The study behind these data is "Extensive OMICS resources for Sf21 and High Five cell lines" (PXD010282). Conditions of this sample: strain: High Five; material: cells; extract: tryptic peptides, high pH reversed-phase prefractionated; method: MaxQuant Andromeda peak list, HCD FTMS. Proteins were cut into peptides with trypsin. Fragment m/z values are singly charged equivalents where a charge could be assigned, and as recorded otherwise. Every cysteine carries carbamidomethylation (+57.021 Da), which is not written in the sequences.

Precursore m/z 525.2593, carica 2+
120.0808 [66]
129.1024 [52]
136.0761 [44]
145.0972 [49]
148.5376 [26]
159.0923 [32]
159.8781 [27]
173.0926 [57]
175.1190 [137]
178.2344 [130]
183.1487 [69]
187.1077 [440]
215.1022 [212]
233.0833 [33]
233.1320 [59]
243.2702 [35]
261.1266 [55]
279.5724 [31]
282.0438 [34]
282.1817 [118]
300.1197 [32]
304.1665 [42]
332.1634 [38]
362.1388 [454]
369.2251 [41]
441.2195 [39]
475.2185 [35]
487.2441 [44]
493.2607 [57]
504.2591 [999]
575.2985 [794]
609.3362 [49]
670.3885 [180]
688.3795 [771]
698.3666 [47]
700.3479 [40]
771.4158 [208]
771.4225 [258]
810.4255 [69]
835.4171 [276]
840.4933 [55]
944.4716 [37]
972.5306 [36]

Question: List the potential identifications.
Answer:
1) DVM[Oxidation]LAPTMR - near certain

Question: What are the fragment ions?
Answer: 175.1190 [y(1)], 187.1077 [a(2)], 215.1022 [b(2)], 233.1320 [int M[Oxidation]L-CO], 261.1266 [int M[Oxidation]L], 282.1817 [int LAP], 332.1634 [int M[Oxidation]LA], 362.1388 [b(3)], 475.2185 [b(4)], 493.2607 [parent-CH4SO^2], 504.2591 [y(4)], 575.2985 [y(5)], 688.3795 [y(6)], 771.4158 [y(7)-CH4SO], 835.4171 [y(7)]

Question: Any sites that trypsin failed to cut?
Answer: Zero missed sites.

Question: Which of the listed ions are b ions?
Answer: b2, b3 and b4.